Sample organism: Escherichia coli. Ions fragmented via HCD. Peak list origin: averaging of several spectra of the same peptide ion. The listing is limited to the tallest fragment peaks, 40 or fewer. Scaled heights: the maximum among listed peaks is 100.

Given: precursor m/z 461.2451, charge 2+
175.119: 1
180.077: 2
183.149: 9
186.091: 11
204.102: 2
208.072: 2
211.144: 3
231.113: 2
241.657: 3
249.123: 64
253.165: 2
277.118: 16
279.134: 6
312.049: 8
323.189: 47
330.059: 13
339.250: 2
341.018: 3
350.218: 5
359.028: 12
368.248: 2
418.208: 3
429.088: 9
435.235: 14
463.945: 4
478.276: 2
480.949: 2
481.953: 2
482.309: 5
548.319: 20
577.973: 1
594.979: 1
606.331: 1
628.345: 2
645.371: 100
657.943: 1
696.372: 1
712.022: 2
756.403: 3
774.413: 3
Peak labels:
279.134,y(2)
435.235,y(3)
548.319,y(4)
645.371,y(5)
323.189,y(5)^2
774.413,y(6)
277.118,b(2)
418.208,y(3)-NH3
628.345,y(5)-NH3
756.403,y(6)-H2O
249.123,a(2)
183.149,PI-CO internal
211.144,PI internal
Best match: FEPIRPY, almost certain
Modified residues: none | Molecular formula: C45H64N10O11 | Taxon: Escherichia coli